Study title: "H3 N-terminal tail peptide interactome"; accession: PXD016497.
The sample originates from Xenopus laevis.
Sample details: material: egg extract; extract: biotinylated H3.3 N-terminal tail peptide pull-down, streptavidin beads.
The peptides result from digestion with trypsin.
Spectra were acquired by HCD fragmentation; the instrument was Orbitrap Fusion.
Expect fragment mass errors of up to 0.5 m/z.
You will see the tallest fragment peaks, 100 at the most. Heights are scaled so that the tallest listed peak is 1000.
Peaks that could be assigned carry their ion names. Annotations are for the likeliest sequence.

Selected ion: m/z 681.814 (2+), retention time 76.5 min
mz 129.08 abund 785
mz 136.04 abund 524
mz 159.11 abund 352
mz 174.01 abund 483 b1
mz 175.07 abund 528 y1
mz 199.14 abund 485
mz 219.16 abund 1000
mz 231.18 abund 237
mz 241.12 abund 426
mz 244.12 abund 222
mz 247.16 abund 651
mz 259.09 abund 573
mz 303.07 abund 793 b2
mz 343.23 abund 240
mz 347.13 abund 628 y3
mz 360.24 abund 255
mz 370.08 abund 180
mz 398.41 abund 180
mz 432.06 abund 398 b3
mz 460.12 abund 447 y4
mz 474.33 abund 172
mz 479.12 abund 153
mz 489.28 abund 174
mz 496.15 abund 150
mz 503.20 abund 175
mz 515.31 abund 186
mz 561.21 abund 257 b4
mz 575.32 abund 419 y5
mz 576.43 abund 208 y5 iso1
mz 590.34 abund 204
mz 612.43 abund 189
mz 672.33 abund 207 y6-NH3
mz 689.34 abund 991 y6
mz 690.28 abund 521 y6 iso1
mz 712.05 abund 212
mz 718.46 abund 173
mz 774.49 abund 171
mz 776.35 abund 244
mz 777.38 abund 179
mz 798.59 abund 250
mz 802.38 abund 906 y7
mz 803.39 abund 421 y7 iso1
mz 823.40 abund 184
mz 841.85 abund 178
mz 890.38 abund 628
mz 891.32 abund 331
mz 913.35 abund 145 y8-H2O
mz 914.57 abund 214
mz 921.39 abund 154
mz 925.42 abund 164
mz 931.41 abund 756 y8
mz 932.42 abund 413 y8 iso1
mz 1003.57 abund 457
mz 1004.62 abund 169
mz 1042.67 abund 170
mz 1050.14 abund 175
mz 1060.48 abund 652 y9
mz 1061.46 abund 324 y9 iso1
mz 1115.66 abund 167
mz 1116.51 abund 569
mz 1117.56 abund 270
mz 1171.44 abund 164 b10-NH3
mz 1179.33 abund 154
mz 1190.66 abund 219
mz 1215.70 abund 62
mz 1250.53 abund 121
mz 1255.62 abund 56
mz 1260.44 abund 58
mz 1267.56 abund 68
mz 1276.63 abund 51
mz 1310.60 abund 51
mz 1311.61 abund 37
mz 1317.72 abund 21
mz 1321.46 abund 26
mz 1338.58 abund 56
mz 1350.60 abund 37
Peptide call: [+42.0106]-MEEEINDITAR - confident
PTMs: acetylation on the N-terminus
Species: Xenopus laevis
Observed mass: 1361.613 Da
Order not fixed by the main ion series: T9-A10